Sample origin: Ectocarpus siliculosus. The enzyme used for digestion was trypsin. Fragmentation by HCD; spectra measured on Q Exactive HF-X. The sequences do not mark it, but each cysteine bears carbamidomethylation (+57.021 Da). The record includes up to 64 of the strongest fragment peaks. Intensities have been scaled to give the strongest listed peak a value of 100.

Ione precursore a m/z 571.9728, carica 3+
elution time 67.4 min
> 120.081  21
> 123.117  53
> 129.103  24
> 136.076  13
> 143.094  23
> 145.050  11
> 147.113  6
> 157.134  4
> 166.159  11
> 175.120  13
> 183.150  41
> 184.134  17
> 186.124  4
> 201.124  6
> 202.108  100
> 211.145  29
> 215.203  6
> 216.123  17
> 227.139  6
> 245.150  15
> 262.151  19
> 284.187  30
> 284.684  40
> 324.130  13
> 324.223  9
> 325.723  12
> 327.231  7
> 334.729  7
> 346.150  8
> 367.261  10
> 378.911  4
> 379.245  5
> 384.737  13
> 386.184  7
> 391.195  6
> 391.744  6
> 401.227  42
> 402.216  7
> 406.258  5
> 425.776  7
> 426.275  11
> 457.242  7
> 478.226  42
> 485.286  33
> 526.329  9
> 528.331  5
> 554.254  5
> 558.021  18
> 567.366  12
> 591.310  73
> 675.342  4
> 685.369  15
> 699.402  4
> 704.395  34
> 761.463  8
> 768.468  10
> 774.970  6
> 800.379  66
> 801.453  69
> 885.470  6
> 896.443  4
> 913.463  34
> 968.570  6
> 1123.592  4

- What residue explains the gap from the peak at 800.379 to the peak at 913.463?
  The residue mass of leucine or isoleucine (L/I) is 113.084, which matches the gap of 113.084.

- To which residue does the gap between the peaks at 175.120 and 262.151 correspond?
  Peak-to-peak difference 87.031; matches serine (S), residue mass 87.032.

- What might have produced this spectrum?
  KVNDDLDIPLLSESR [very high, 99%]

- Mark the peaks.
  y5 = 591.310, y7 = 801.453, b7 = 800.379, y7 2+ = 401.227, y4 = 478.226, y6 = 704.395, b8 = 913.463, b2-NH3 = 211.145, y2 = 262.151, y1 = 175.120, b4 = 457.242, a8 = 885.470, y3 = 391.195, b5-H2O = 554.254, b10 = 1123.592, b8-NH3 = 896.443

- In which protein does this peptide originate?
  Uncharacterized protein (Esi_0083_0067, D7G7I4), residues 13 to 27.

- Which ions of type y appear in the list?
  y1, y2, y3, y4, y5, y6 and y7.

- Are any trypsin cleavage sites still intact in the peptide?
  The number of missed sites is 1: after K1.

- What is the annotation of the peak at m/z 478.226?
  m/z 478.226, ion y4, the last 4 residues (SESR), charge 1+.